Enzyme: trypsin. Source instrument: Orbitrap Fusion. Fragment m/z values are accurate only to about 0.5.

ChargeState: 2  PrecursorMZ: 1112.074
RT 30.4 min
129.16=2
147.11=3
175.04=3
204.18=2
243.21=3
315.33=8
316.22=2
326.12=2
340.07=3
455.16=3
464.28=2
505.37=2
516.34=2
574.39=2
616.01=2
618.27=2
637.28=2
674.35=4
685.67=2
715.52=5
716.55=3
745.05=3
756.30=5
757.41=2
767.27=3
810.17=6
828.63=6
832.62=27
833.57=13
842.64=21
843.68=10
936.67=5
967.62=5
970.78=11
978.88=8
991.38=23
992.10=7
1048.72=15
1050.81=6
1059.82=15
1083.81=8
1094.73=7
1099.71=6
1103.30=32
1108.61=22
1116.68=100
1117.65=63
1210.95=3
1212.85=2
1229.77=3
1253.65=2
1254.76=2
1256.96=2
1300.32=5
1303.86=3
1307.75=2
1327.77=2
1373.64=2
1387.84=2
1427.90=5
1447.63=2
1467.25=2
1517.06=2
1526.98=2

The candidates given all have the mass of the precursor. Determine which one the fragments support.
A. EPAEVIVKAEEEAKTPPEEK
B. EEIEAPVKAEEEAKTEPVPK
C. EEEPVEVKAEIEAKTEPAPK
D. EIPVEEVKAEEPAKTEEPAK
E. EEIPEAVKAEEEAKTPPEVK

Answer: D
b and y ions matched: 2 for A, 4 for B, 7 for C, 12 for D and 4 for E.

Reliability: 0.99
Identified fragments: 147.11: y1 | 243.21: b2 | 315.33: y3 | 674.35: y6 | 828.63: y15^2 | 967.62: a9 | 970.78: y9 | 991.38: y18^2 | 1099.71: y10 | 1103.30: precursor-H2O^2 | 1253.65: b11 | 1254.76: b11 isotope | 1427.90: y13